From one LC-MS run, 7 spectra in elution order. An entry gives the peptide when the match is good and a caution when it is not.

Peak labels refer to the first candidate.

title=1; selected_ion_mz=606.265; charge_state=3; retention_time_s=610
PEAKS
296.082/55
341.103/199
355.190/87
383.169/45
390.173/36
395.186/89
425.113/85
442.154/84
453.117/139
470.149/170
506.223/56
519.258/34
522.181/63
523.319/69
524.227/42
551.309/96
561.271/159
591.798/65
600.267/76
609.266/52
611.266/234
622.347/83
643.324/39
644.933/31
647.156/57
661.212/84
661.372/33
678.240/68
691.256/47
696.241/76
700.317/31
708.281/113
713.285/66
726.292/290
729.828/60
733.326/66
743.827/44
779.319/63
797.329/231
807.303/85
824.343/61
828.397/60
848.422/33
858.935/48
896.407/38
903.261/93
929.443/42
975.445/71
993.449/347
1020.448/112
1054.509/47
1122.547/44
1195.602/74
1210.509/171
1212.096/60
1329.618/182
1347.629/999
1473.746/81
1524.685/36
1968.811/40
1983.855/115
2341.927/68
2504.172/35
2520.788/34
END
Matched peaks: 395.186 y3, 524.227 y4, 611.266 y5, 726.292 y6, 797.329 y7, 896.407 y8, 993.449 y9, 561.271 y10(2+), 1347.629 y12, 341.103 b3, 470.149 b4, 696.241 b6, 824.343 b7, 1020.448 b9, 506.223 y4-H2O, 708.281 y6-H2O, 733.326 y7-CH4SO, 779.319 y7-H2O, 390.173 y7-H2O(2+), 929.443 y9-CH4SO, 975.445 y9-H2O, 1329.618 y12-H2O, 729.828 y13-H2O(2+), 453.117 b4-NH3, 678.240 b6-H2O, 807.303 b7-NH3, 442.154 a4, 600.267 prec-H2O(3+), 355.190 internal PEK, 551.309 internal PEKPV, 622.347 internal PEKPVA
Best hit: (-17.03)-QDNEPEKPVADSETKM(+15.99) 99%

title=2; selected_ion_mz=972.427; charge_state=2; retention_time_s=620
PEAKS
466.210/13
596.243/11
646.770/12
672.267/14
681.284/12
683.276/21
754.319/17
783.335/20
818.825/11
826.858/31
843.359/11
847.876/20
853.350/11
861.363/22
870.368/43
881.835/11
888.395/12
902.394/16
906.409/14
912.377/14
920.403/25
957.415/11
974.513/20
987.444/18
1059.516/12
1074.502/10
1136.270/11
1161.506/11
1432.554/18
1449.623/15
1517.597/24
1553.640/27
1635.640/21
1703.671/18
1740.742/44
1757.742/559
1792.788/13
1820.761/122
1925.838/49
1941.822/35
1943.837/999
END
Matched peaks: 466.210 y5, 783.335 y8, 870.368 y9, 957.415 y10, 987.444 b9, 1074.502 b10, 1161.506 b11, 826.858 b16(2+), 1635.640 b16-NH3, 1820.761 b18-H2O, 1943.837 prec
Best hit: VPGQKNM(+15.99)ESSSETSSSVSS 55%; or SVPGQKNM(+15.99)ESSSETSSSVS 35%
More than one peptide fits the precursor and some of the fragments.

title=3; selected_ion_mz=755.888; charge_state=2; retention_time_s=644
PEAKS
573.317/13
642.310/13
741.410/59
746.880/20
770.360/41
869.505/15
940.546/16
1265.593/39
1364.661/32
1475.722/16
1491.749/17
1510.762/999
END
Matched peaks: 573.317 y5, 741.410 y7, 869.505 y8, 940.546 y9, 770.360 b7, 1265.593 b12, 1364.661 b13, 746.880 prec-H2O(2+), 1510.762 prec
Best hit: PQESEAKPAPTEVK 90%

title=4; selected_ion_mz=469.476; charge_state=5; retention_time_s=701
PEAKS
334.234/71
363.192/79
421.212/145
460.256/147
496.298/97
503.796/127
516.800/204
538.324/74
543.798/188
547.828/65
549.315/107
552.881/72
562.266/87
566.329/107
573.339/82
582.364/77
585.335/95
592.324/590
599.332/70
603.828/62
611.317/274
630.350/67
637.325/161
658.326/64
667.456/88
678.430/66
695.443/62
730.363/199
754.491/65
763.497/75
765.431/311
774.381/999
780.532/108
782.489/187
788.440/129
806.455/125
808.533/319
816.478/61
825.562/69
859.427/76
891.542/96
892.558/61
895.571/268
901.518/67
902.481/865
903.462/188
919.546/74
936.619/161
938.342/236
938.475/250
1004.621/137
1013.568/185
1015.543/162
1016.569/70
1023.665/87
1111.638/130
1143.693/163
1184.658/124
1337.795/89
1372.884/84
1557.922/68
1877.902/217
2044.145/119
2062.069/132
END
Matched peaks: 611.317 y5, 774.381 y6, 902.481 y7, 1015.543 y8, 543.798 y9(2+), 592.324 y10(2+), 806.455 b7, 919.546 b8, 516.800 b9(2+), 788.440 b7-H2O, 901.518 b8-H2O, 1143.693 b10-NH3, 891.542 a8, 421.212 internal YTR, 573.339 internal PAIKY, 582.364 internal PSRKL, 695.443 internal PSRKLI, 892.558 a8 M+1
Best hit: HSPSRKLILKPAIKYTRPTH 90%

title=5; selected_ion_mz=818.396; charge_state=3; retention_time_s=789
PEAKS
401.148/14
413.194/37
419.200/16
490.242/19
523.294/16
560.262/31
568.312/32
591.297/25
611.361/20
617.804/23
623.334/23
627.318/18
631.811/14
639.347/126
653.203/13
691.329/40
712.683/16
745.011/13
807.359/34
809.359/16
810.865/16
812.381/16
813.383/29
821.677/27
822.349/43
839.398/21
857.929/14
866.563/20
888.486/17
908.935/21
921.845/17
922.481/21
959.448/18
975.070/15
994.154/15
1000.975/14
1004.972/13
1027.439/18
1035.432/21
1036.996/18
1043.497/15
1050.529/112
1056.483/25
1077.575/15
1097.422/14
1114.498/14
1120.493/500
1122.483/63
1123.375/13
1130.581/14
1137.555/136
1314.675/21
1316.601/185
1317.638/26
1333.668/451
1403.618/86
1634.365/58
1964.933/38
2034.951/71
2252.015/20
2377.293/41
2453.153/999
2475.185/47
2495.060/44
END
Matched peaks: 419.200 y3, 490.242 y4, 591.297 y5, 807.359 y7, 1120.493 y10, 1316.601 y12, 1403.618 y13, 568.312 b5, 639.347 b6, 1050.529 b10, 1137.555 b11, 617.804 b12(2+), 1333.668 b13, 2034.951 b20, 1056.483 y10-CH4SO, 822.349 y15-NH3(2+), 560.262 b11-H2O(2+), 611.361 a6, 812.381 prec-H2O(3+), 2453.153 prec, 413.194 internal ESPV
Best hit: QRVPSAPGQESPVPDTESTAPM(+15.99)R 90%

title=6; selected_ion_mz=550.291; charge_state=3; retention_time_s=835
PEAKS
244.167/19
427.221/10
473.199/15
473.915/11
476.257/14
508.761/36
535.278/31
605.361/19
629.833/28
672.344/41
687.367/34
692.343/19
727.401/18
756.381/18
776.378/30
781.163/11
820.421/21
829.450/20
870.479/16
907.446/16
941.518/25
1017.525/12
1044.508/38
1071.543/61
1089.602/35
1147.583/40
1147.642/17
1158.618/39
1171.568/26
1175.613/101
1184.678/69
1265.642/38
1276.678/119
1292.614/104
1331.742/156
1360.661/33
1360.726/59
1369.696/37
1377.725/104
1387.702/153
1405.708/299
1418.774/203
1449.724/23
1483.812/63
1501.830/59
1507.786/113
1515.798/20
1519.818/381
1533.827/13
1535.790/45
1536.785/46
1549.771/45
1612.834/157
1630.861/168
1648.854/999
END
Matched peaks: 244.167 y2, 605.361 y5, 829.450 y7, 1184.678 y10, 1331.742 y11, 1418.774 y12, 1519.818 y13, 820.421 b7, 907.446 b8, 1044.508 b9, 1292.614 b11, 1405.708 b12, 1387.702 b12-H2O, 1377.725 a12, 1648.854 prec
Best hit: (+42.01)-STSFARKSHTFLPK 99%

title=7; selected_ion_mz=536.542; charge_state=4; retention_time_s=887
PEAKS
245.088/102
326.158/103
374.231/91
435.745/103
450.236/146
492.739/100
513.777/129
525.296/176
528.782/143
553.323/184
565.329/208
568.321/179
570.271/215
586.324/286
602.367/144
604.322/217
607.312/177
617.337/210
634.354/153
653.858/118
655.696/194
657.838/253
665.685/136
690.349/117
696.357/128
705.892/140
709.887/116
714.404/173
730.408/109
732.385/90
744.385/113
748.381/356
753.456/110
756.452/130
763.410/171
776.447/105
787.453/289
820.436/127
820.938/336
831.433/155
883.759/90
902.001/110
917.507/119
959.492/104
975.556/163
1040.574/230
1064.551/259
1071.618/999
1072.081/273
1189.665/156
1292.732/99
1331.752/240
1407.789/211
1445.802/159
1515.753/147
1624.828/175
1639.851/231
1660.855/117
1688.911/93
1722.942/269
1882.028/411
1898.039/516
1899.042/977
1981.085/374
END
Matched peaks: 374.231 y3, 604.322 y5, 748.381 y7, 1331.752 y12, 1445.802 y13, 787.453 y14(2+), 525.296 y14(3+), 1899.042 y17, 245.088 b2, 570.271 b5, 820.938 b15(2+), 586.324 y5-H2O, 714.404 y13-H2O(2+), 1882.028 y17-NH3, 634.354 b6-CH4SO, 1072.081 prec(2+)
Best hit: PM(+15.99)PDLKNVRSKIGSTENLK 90%

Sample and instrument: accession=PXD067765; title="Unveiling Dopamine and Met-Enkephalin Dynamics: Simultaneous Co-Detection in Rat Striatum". Sample organism: Rattus norvegicus. Sample details: material: striatal slice releasate; extract: C18 microbead capture. The samples were not digested with a protease. The measurements were made on timsTOF Pro 2.